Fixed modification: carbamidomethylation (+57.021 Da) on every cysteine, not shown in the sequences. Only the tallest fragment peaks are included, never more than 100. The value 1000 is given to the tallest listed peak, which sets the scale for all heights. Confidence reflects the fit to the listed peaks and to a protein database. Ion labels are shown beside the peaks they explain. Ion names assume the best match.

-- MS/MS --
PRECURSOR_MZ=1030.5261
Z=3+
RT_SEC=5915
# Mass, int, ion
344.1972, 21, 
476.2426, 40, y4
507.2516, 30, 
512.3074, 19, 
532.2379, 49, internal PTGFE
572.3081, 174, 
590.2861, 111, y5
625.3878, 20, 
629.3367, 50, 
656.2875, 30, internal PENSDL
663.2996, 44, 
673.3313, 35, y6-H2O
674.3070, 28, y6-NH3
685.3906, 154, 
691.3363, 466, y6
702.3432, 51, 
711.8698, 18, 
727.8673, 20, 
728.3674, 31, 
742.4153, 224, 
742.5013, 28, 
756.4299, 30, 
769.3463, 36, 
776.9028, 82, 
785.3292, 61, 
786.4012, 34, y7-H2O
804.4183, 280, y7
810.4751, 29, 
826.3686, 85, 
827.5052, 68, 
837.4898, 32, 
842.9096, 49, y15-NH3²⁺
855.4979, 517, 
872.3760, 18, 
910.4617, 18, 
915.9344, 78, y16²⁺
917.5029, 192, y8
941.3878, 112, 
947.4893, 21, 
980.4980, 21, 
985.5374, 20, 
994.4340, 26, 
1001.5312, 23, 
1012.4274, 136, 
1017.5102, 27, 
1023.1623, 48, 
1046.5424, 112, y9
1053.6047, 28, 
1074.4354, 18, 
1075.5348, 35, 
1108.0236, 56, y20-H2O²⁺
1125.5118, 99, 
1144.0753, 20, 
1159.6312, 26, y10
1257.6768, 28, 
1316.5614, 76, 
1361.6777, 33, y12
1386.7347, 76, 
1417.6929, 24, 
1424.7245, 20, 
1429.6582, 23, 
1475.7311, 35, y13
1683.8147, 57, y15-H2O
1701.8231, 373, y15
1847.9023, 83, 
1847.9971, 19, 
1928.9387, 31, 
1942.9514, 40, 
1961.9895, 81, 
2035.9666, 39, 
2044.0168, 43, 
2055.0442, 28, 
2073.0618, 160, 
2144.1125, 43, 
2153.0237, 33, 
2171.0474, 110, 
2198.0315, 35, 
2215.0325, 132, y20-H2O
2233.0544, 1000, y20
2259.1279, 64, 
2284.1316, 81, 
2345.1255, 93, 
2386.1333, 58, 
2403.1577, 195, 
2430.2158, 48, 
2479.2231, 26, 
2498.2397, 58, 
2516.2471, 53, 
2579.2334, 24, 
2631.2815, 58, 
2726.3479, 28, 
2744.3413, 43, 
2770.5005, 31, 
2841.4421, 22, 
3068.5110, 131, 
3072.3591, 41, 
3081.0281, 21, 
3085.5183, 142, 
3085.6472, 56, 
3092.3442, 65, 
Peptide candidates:
1. MAILDISLPTGFEPENSDLELLTNSVDR (good)
Modified residues: none
Elemental formula: C134H217N33O48S
Calculated mass: 3088.5274 Da
Error: +9.4 ppm
Explained intensity: 40%
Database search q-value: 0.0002
Observed mass: 3088.556 Da
Stretches of unproven order: M1-L8, P9-F12, P14-E15, S17-D18, S25-R28

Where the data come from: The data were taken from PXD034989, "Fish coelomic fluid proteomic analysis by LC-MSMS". The proteins were cleaved with trypsin. The instrument in this experiment was timsTOF Pro.